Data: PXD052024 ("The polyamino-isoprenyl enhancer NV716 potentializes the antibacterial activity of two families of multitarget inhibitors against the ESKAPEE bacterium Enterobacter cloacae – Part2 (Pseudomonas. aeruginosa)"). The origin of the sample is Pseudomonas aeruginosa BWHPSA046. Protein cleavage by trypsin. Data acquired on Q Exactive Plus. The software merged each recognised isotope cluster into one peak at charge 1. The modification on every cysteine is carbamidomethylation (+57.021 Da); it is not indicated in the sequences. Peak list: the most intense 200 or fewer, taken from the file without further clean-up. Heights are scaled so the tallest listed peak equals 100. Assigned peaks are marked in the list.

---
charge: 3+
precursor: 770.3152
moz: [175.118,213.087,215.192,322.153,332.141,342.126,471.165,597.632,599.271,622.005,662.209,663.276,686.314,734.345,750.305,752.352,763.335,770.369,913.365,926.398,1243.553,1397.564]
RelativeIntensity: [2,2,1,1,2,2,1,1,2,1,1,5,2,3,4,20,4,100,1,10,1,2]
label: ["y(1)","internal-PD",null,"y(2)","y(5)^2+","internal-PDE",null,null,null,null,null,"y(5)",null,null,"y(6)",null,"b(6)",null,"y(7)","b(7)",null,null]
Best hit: SFNREEYPDEEYSPEDM(ox)R - high
Formula: C97H137N25O39S
Calculated mass: 2307.9226 Da
Intensity explained: 20%
Backbone bonds with an ion: 7 of 17
Protein: HTH-type transcriptional regulator PrtR (prtR, Q06553)
Measured neutral mass: 2307.924 Da